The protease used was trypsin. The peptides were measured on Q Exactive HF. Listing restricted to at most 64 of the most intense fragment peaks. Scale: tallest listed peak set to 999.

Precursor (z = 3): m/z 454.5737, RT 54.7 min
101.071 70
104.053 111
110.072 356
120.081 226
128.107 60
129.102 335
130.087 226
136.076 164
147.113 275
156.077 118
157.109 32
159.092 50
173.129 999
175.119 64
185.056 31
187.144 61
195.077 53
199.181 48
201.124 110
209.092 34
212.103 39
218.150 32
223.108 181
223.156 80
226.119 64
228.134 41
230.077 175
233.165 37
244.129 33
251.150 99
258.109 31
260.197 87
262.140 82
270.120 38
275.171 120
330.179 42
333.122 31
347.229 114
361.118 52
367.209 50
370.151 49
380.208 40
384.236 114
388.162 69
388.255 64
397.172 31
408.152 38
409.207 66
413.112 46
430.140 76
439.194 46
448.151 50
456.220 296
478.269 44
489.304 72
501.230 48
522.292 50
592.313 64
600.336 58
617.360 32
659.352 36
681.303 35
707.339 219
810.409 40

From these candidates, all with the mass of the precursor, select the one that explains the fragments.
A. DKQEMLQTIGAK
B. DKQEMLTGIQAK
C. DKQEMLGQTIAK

Result: A, DKQEMLQTIGAK. Totals of matched b and y ions: 8 for A, 5 for B and 5 for C.

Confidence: very strong
Peaks accounted for: {"101.071": "immonium Q", "104.053": "immonium M", "129.102": "y1-H2O", "130.087": "y1-NH3", "147.113": "y1", "201.124": "y2-NH3", "218.150": "y2", "226.119": "b2-H2O", "244.129": "b2", "275.171": "y3", "388.255": "y4", "489.304": "y5", "501.230": "b4", "600.336": "y6-NH3", "617.360": "y6"}